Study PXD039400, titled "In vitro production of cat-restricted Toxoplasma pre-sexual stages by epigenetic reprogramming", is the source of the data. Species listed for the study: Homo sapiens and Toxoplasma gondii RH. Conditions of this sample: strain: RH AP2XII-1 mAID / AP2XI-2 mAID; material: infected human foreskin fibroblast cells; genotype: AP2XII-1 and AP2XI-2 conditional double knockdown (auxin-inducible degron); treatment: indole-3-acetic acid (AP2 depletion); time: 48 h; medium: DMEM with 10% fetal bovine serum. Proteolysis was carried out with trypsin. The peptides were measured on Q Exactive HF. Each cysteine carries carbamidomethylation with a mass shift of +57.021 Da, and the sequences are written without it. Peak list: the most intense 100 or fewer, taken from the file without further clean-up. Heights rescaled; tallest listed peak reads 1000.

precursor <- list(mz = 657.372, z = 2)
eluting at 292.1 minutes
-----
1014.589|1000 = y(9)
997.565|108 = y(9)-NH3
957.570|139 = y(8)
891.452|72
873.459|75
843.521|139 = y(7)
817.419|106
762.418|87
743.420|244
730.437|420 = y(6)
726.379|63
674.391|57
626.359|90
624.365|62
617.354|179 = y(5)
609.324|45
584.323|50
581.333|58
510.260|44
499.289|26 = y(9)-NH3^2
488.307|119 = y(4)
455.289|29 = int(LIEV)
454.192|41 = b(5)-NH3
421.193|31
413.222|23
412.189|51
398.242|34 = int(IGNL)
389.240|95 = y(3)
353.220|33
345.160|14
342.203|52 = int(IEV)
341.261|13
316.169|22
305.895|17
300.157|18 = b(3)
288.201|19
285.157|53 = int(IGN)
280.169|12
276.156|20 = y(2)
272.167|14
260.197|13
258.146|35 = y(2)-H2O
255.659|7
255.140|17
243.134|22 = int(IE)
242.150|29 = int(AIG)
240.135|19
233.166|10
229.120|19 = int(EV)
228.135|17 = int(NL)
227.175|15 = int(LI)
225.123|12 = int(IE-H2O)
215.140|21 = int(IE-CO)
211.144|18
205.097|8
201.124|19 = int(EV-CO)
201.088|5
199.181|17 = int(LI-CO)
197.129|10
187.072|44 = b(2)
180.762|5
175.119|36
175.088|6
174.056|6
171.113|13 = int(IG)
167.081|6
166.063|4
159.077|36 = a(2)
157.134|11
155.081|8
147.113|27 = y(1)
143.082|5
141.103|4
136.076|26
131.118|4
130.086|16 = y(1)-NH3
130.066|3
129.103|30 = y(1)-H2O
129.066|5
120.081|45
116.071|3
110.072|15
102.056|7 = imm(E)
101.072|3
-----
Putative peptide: DAIGNLIEVLEK
Confidence in the match: 99%
Modifications: none
Formula: C58H100N14O20
Calculated monoisotopic mass: 1312.7238 Da
Explained intensity: 64%
Backbone bonds with an ion: 10 of 11
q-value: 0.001
Observed mass: 1312.729 Da